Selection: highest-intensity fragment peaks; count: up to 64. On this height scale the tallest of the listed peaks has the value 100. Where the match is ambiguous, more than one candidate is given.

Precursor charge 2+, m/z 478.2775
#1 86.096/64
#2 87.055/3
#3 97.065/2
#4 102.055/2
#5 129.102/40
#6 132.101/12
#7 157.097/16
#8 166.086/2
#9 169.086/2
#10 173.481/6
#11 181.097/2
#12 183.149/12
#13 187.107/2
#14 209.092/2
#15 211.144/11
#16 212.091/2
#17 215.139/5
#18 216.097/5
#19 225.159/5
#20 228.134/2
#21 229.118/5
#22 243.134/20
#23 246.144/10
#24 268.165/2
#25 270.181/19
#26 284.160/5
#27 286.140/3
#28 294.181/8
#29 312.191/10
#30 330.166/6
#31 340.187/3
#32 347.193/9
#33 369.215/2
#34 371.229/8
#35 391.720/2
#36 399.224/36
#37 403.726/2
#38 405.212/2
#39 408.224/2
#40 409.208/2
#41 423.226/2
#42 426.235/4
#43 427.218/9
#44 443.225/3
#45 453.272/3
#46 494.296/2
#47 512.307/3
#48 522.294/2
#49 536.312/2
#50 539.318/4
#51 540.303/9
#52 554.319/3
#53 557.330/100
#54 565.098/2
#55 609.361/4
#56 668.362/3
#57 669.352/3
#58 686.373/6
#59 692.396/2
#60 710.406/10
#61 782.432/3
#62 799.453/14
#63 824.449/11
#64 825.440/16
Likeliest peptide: GVLEPLTNL
Match probability: 99%
Mods: none | Chemical formula: C43H74N10O14 | Theoretical neutral mass: 954.5386 Da | Precursor mass error: +1.9 ppm | Taxon: Homo sapiens | Residues the ladder does not order: G1-V2, P5-L6
Assigned peaks: y1 (132.101); y2 (246.144); y3 (347.193); y5 (557.330); y6 (686.373); y7 (799.453); b2 (157.097); b3 (270.181); b4 (399.224); b6 (609.361); b7 (710.406); b8 (824.449); y2-H2O (228.134); y2-NH3 (229.118); y3-NH3 (330.166); y5-H2O (539.318); y5-NH3 (540.303); y6-H2O (668.362); y6-NH3 (669.352); y7-NH3 (782.432); b7-H2O (692.396); a2 (129.102); a4 (371.229); int. PL-CO (183.149); int. PL (211.144); int. LT (215.139); int. TN (216.097); int. LE (243.134); int. PLT-H2O (294.181); int. PLT (312.191); int. LEP (340.187); int. PLTN (426.235); int. LEPL (453.272); imm. L/I (86.096); imm. N (87.055); imm. E (102.055)

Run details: organism=Homo sapiens. Sample conditions: run type: fraction series; strain: SK-N-MC expressing HLA-A*02:01; material: cells; health: Ewing sarcoma; treatment: untreated; extract: HLA class I peptides (bb7.2 immunoprecipitation); fraction: 9. The peptides were not produced by a protease digestion step. The mass spectrometer used for acquisition was Orbitrap Fusion.